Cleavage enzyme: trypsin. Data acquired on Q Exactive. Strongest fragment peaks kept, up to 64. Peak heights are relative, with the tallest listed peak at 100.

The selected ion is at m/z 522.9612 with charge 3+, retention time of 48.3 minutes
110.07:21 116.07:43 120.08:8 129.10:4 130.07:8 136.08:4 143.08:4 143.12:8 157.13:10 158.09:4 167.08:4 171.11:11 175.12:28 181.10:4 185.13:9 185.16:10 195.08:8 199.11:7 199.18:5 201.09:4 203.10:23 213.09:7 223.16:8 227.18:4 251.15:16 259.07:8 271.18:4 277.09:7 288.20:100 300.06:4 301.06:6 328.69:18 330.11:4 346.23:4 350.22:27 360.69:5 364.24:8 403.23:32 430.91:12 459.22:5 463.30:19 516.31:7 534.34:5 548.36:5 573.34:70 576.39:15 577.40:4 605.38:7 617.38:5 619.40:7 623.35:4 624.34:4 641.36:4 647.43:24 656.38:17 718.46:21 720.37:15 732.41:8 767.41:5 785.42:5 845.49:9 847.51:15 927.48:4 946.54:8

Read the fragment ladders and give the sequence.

The precursor m/z of 522.9612 at charge 3+ translates to a neutral mass of 1565.862 Da.

Stepping through the y ions from the C-terminus, beginning from water plus a proton (19.018):
y1 175.12: +156.10 = R
y2 288.20: +113.08 = L/I
y3 403.23: +115.03 = D
y4 516.31: +113.08 = L/I
y5 573.34: +57.03 = G
y6 720.37: +147.03 = M(+15.99)
Spacing between the final y ion and MH+: 846.50 = residues left unassigned

Beginning at a proton (1.007), read the b ions from the N-terminus:
b? 350.22: +349.21 = residues left unassigned
b? 463.30: +113.08 = L/I
b? 576.39: +113.09 = L/I
b? 647.43: +71.04 = A
b? 718.46: +71.03 = A
b? 847.51: +129.05 = E

These steps get as far as <349.21>LLAAEM[+15.9949]GLDLR, leaving the gaps open. L is written for L/I.

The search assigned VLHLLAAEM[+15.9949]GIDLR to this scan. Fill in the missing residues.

349.21 Da is VLH, whose residues add up to 349.211.
The whole peptide comes to 1565.860 Da, against 1565.862 measured.

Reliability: 99%
Peaks accounted for: 175.12 is y1, 288.20 is y2, 403.23 is y3, 516.31 is y4, 573.34 is y5, 720.37 is y6, 360.69 is y6++, 350.22 is b3, 463.30 is b4, 576.39 is b5, 647.43 is b6, 718.46 is b7, 847.51 is b8, 158.09 is y1-NH3, 271.18 is y2-NH3, 656.38 is y6-CH4SO, 328.69 is y6-CH4SO++, 785.42 is y7-CH4SO, 185.16 is a2, 143.08 is int AA, 143.12 is int GI-CO, 157.13 is int LA-CO, 171.11 is int GI, 185.13 is int LA, 199.18 is int LL-CO, 201.09 is int AE, 223.16 is int LH-CO, 227.18 is int LL, 251.15 is int LH, 259.07 is int EM[+15.9949]-H2O, 277.09 is int EM[+15.9949], 364.24 is int LHL, 110.07 is Imm-H